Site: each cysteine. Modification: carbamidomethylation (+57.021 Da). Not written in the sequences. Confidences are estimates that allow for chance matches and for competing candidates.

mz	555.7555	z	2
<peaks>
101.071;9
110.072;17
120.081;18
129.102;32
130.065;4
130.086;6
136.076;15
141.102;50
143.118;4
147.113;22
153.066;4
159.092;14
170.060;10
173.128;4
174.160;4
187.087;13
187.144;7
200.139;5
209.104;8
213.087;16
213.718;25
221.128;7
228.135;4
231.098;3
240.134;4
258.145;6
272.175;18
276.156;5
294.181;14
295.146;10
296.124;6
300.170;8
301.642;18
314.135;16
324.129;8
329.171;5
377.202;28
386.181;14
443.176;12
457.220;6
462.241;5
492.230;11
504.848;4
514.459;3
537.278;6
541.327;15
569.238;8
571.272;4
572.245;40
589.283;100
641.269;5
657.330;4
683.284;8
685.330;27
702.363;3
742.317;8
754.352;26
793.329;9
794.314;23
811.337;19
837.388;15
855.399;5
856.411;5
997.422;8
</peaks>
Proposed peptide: LWQNCDFK
Reliability: firm
Elemental formula: C50H71N13O14S; Mass error: +0.0 ppm; Intensity explained: 26%; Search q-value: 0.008; Protein match: Kininogen 1 L homeolog precursor (kng1.L, Q5XKA7); Position in protein: 90-97; Protein's organism: Xenopus laevis; Precursor neutral mass: 1109.496 Da
Fragment ions:
- y1-H2O+, 129.102
- y6-NH3+, 794.314
- y1+, 147.113
- y6+, 811.337
- a2+, 272.175
- imm F, 120.081
- y2+, 294.181
- imm W, 159.092
- imm Q, 101.071
- y6-H2O+, 793.329
- y5+, 683.284
- b2+, 300.170
- y7+, 997.422
- y4+, 569.238
- y1-NH3+, 130.086

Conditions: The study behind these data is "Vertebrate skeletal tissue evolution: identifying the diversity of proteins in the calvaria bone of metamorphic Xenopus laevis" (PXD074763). Organism of origin: Xenopus laevis. Conditions of this sample: material: calvaria bone (frontoparietal); time: stage NF60 (metamorphic tadpole). The sample was digested using trypsin. The instrument was Q Exactive HF-X. Where isotope peaks gave a fragment's charge, it was converted to its singly charged m/z.